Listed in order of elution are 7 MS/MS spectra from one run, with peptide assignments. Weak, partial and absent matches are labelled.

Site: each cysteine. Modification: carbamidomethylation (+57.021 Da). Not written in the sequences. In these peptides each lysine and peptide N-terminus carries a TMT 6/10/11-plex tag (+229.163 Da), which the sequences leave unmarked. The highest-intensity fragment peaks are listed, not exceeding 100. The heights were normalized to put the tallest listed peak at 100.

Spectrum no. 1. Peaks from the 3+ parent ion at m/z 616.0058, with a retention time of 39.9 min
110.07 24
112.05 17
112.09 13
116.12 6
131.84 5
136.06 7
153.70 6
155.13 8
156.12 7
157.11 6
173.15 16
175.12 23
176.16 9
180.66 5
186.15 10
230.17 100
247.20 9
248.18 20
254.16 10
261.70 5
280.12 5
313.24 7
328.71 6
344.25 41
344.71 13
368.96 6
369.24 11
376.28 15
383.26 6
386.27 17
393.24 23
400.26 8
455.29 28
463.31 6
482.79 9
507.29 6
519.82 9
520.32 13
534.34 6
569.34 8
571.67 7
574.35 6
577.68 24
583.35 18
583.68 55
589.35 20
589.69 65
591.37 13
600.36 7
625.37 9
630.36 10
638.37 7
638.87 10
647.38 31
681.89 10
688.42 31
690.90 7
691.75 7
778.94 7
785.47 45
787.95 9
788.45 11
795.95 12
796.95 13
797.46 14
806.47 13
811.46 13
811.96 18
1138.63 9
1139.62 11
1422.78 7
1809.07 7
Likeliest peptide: RS[+79.9663]PGTPRPPGASK (moderate); or RSPGT[+79.9663]PRPPGASK (very weak)
Peaks accounted for for the first candidate: 376.28: y1, 463.31: y2, 534.34: y3, 591.37: y4, 688.42: y5, 344.71: y5++, 785.47: y6, 393.24: y6++, 519.82: y8++, 647.38: y11++, 386.27: b1, 638.37: y11-H2O++, 681.89: y12-H3PO4++, 455.29: b2-H3PO4, 583.35: precursor-H3PO4+++, 112.09: R-NH3 immonium, 230.17: intact tag, 638.87: y11-H2O++ iso1

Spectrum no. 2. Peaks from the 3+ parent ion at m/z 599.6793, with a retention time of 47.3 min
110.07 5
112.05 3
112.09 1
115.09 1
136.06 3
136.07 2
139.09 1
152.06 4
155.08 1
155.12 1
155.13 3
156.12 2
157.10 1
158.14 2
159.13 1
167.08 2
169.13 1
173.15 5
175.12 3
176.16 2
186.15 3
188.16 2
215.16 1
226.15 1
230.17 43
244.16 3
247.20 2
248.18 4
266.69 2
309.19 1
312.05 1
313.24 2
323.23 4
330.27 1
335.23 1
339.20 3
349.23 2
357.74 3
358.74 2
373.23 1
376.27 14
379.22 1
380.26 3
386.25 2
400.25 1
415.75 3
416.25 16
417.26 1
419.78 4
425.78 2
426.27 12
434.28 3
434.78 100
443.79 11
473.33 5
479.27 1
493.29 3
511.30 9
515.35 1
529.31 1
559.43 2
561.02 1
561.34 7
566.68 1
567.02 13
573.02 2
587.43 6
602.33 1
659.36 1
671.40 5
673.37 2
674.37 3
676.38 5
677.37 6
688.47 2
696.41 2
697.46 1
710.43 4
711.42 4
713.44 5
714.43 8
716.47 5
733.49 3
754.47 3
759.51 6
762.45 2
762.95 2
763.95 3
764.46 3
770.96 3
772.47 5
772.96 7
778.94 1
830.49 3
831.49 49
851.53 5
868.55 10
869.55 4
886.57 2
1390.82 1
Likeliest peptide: KEDPGS[+79.9663]LRK (very strong)
Calculated mass: 1796.0166 Da
Matched intensity: 54%
Bond coverage: 7 of 8
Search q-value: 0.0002
Peaks accounted for: 376.27: y1, 266.69: y2++, 323.23: y3++, 587.43: b1, 716.47: b2, 358.74: b2++, 831.49: b3, 416.25: b3++, 493.29: b5++, 515.35: y2-NH3, 357.74: y4-H3PO4++, 386.25: y5-H3PO4++, 868.55: y6-H3PO4, 434.78: y6-H3PO4++, 559.43: a1, 688.47: a2, 567.02: precursor-H3PO4+++, 155.08: internal PG, 112.09: R-NH3 immonium, 230.17: intact tag

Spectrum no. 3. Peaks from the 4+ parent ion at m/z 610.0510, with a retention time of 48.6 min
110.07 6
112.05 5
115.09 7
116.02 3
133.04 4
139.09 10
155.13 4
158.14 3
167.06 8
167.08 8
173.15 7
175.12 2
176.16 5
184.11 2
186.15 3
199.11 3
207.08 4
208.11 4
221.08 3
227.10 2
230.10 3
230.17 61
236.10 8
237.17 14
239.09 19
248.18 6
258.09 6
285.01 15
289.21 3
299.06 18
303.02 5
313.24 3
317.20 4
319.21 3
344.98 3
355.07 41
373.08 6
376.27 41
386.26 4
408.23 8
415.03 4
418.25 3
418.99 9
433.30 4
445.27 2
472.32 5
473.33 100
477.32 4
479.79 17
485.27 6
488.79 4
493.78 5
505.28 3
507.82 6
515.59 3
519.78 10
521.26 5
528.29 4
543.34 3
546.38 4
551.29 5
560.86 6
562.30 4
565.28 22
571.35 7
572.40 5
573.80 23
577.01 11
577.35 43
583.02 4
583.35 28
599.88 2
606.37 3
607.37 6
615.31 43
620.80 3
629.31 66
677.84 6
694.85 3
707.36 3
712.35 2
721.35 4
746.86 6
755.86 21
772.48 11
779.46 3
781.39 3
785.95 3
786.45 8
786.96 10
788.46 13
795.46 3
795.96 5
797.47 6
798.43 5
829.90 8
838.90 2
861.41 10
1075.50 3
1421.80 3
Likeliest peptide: STSGPRPGCQPSS[+79.9663]PCVPK (moderate); or STSGPRPGCQPS[+79.9663]SPCVPK (very weak)
Peaks accounted for for the first candidate: 376.27: y1, 473.33: y2, 237.17: y2++, 572.40: y3, 317.20: b1, 418.25: b2, 505.28: b3, 562.30: b4, 408.23: b6++, 485.27: b8++, 565.28: b9++, 629.31: b10++, 677.84: b11++, 721.35: b12++, 798.43: b6-NH3, 620.80: b10-NH3++, 712.35: b12-H2O++, 755.86: b13-H3PO4++, 289.21: a1, 133.04: C(cam) immonium, 230.17: intact tag

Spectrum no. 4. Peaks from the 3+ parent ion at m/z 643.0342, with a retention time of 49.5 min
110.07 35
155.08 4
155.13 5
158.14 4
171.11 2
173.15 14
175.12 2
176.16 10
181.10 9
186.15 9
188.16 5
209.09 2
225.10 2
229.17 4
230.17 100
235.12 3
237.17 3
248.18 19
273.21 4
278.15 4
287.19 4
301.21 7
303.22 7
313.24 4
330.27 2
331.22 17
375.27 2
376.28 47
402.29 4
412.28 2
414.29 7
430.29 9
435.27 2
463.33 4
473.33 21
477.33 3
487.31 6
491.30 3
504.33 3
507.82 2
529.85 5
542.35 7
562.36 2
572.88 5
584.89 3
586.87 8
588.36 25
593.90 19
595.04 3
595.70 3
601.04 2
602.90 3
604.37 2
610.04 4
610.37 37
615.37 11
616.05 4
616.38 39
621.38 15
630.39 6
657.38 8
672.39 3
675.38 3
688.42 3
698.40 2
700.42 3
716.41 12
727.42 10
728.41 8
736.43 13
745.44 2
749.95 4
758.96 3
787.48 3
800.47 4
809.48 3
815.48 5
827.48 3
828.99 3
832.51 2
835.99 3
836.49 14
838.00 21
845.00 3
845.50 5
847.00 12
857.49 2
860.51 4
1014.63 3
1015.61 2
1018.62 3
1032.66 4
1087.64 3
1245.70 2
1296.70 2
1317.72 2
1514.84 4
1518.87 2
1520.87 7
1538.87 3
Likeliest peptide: TVGQTVKS[+79.9663]PDK (very strong)
Calculated mass: 1926.0796 Da
Matched intensity: 43%
Bond coverage: 10 of 10
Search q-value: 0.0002
Peaks accounted for: 376.28: y1, 491.30: y2, 588.36: y3, 331.22: b1, 430.29: b2, 487.31: b3, 615.37: b4, 716.41: b5, 815.48: b6, 586.87: b7++, 657.38: y4-H3PO4, 1014.63: y5-H3PO4, 507.82: y5-H3PO4++, 700.42: y9-H3PO4++, 749.95: y10-H3PO4++, 412.28: b2-H2O, 698.40: b5-H2O, 621.38: b8-H3PO4++, 727.42: b10-H3PO4++, 303.22: a1, 402.29: a2, 688.42: a5, 610.37: precursor-H3PO4+++, 230.17: intact tag

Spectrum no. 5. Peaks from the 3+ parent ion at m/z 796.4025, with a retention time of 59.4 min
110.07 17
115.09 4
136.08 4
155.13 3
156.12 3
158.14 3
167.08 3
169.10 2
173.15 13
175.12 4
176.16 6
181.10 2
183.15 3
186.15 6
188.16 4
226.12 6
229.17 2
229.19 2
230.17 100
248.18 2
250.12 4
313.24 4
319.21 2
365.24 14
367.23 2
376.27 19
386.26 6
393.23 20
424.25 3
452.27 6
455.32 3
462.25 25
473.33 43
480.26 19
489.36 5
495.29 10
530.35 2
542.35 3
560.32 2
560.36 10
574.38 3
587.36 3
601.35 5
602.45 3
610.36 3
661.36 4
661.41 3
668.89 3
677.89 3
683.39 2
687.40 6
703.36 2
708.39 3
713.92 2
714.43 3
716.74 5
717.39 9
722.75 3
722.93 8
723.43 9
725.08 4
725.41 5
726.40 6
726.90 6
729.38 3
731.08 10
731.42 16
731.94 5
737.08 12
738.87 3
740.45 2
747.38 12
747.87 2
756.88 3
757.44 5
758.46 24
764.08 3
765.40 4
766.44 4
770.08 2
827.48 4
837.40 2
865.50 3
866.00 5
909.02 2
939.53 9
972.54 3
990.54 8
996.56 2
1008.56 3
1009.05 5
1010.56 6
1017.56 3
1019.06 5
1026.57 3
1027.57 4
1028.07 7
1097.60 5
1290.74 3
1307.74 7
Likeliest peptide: YSPT[+79.9663]SPKYS[+79.9663]PTSPK (weak); or YS[+79.9663]PTSPKYS[+79.9663]PTSPK (very weak); or YSPTS[+79.9663]PKYS[+79.9663]PTSPK (very weak)
Peaks accounted for for the first candidate: 376.27: y1, 473.33: y2, 560.36: y3, 661.41: y4, 758.46: y5, 393.23: b1, 480.26: b2, 455.32: y2-H2O, 542.35: y3-H2O, 740.45: y5-H2O, 827.48: y6-H3PO4, 990.54: y7-H3PO4, 722.93: y9-H3PO4++, 766.44: y10-H3PO4++, 462.25: b2-H2O, 747.38: b5-H3PO4, 601.35: b7-H3PO4++, 365.24: a1, 452.27: a2, 136.08: Y immonium, 230.17: intact tag, 723.43: y9-H3PO4++ iso1

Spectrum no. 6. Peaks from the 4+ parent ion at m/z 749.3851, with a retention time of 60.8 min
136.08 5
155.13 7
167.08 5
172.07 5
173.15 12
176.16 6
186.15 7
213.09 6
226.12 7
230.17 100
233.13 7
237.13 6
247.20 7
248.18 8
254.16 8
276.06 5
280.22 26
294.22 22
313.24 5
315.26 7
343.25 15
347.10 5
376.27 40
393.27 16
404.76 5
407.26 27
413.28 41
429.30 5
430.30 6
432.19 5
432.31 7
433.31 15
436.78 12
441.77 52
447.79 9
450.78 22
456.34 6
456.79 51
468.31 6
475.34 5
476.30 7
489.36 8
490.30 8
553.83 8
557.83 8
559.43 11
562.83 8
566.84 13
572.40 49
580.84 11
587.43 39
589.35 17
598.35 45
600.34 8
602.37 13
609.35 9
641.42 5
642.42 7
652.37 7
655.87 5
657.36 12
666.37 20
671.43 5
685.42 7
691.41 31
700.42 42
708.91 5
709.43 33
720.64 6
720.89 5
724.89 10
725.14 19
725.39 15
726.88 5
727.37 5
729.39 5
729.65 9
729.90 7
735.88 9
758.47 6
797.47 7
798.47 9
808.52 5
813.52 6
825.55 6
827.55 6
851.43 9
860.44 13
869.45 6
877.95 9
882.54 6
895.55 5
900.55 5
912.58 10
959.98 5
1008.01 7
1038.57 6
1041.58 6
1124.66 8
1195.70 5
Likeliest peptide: KPES[+79.9663]PYGNLCDAPDSPRPVK (strong)
Calculated mass: 2993.5290 Da
Matched intensity: 58%
Bond coverage: 13 of 19
Peaks accounted for: 376.27: y1, 475.34: y2, 572.40: y3, 825.55: y5, 413.28: y5++, 912.58: y6, 456.79: y6++, 1124.66: y8, 562.83: y8++, 1195.70: y9, 598.35: y9++, 655.87: y10++, 735.88: y11++, 877.95: y14++, 1008.01: y16++, 587.43: b1, 294.22: b1++, 813.52: b3, 407.26: b3++, 808.52: y5-NH3, 404.76: y5-NH3++, 895.55: y6-NH3, 447.79: y6-H2O++, 553.83: y8-H2O++, 589.35: y9-H2O++, 726.88: y11-H2O++, 727.37: y11-NH3++, 869.45: y14-NH3++, 882.54: b4-H3PO4, 441.77: b4-H3PO4++, 490.30: b5-H3PO4++, 600.34: b7-H3PO4++, 657.36: b8-H3PO4++, 851.43: b11-H3PO4++, 559.43: a1, 724.89: precursor-H3PO4++++, 172.07: internal GN, 213.09: internal PD, 254.16: internal PR, 276.06: internal CD, 347.10: internal CDA, 432.19: internal PYGN, 136.08: Y immonium, 230.17: intact tag, 725.14: precursor-H3PO4++++ iso1, 725.39: precursor-H3PO4++++ iso2

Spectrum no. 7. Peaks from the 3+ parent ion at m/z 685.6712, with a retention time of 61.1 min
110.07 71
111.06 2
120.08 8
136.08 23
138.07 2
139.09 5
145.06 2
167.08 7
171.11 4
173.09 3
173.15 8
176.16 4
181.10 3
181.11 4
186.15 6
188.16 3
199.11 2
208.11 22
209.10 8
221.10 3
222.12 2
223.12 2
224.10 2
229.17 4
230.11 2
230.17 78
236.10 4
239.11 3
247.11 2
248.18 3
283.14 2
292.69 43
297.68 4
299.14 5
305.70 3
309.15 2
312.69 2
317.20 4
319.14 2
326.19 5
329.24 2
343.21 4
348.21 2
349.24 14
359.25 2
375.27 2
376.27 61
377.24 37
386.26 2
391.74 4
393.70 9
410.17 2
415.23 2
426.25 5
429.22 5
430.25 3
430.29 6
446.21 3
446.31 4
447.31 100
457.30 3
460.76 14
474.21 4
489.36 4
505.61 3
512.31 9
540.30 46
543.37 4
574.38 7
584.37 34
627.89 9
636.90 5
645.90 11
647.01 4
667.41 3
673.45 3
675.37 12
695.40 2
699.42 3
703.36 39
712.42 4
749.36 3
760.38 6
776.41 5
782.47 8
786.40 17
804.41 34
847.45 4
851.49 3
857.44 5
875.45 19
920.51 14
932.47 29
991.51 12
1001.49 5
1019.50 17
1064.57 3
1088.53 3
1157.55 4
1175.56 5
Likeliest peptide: FYYTAGSSS[+79.9663]PTHAK (strong)
Calculated mass: 2053.9916 Da
Matched intensity: 76%
Bond coverage: 12 of 13
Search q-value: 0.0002
Peaks accounted for: 376.27: y1, 447.31: y2, 584.37: y3, 292.69: y3++, 343.21: y4++, 782.47: y5, 391.74: y5++, 377.24: b1, 540.30: b2, 703.36: b3, 804.41: b4, 875.45: b5, 932.47: b6, 1019.50: b7, 359.25: y1-NH3, 430.29: y2-NH3, 667.41: y4-H2O, 851.49: y6-H3PO4, 426.25: y6-H3PO4++, 786.40: b4-H2O, 857.44: b5-H2O, 1001.49: b7-H2O, 1088.53: b8-H2O, 1175.56: b9-H3PO4, 349.24: a1, 512.31: a2, 675.37: a3, 776.41: a4, 847.45: a5, 991.51: a7, 145.06: internal GS, 171.11: internal PT-CO, 173.09: internal TA, 181.10: internal PT-H2O, 181.11: internal HA-CO, 199.11: internal PT, 209.10: internal HA, 221.10: internal TH-H2O, 230.11: internal TAG, 239.11: internal TH, 110.07: H immonium, 120.08: F immonium, 136.08: Y immonium, 230.17: intact tag

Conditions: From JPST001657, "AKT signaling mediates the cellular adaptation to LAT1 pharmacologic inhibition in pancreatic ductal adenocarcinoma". The sample under study is from Homo sapiens. The enzyme used for digestion was trypsin. Data were collected on Q Exactive.